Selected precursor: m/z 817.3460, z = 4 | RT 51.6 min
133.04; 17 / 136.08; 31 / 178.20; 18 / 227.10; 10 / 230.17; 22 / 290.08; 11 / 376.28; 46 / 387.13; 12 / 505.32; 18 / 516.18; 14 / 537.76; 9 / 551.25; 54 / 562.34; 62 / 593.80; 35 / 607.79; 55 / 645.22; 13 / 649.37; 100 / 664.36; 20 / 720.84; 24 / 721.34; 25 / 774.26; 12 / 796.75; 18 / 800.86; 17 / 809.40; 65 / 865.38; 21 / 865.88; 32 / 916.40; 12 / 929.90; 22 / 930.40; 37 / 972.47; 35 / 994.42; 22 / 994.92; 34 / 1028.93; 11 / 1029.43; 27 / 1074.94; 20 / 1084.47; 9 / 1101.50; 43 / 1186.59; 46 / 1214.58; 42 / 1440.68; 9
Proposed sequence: [TMT6plex]-RYDYC[Carbamidomethyl]NIPEC[Carbamidomethyl]EEEC[Carbamidomethyl]M[Oxidation]YC[Carbamidomethyl]SGEK[TMT6plex]
Est. probability: 99%
Modifications: a TMT 6/10/11-plex tag on the N-terminus, carbamidomethylation on C5, carbamidomethylation on C10, carbamidomethylation on C14, oxidation on M15, carbamidomethylation on C17 and a TMT 6/10/11-plex tag on K21 | Formula: C129[13C]8H206N32[15N]2O48S5 | Calculated monoisotopic mass: 3265.3536 Da | Mass error: +0.4 ppm | Bond coverage: 14 of 20 | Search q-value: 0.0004 | Observed mass: 3265.355 Da | Order taken from the database: R1-D3, Y4-N6, P8-E9, C14-M15
Explained peaks:
376.28 → y1
505.32 → y2
562.34 → y3
649.37 → y4
809.40 → y5
972.47 → y6
664.36 → b3
1101.50 → b6
551.25 → b6 2+
1214.58 → b7
607.79 → b7 2+
1440.68 → b9
720.84 → b9 2+
800.86 → b10 2+
865.38 → b11 2+
929.90 → b12 2+
994.42 → b13 2+
1084.47 → b6-NH3
1186.59 → a7
227.10 → internal PE
290.08 → internal EC[Carbamidomethyl]
387.13 → internal PEC[Carbamidomethyl]
516.18 → internal PEC[Carbamidomethyl]E
645.22 → internal PEC[Carbamidomethyl]EE
774.26 → internal PEC[Carbamidomethyl]EEE
133.04 → immonium C(cam)
136.08 → immonium Y
230.17 → tag ion
721.34 → b9 2+ isotope
865.88 → b11 2+ isotope
930.40 → b12 2+ isotope
994.92 → b13 2+ isotope

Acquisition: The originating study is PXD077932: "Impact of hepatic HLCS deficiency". The sample was prepared from Mus musculus. The sample: run type: fraction series; material: liver; genotype: Hlcs floxed; time: 24 h fasted; tmt mix: eGFP-injected control and iCre-injected Hlcs liver knockout; fraction: 23. Enzymatic digestion was performed using trypsin. The instrument in this experiment was Orbitrap Fusion Lumos; ions were fragmented by HCD.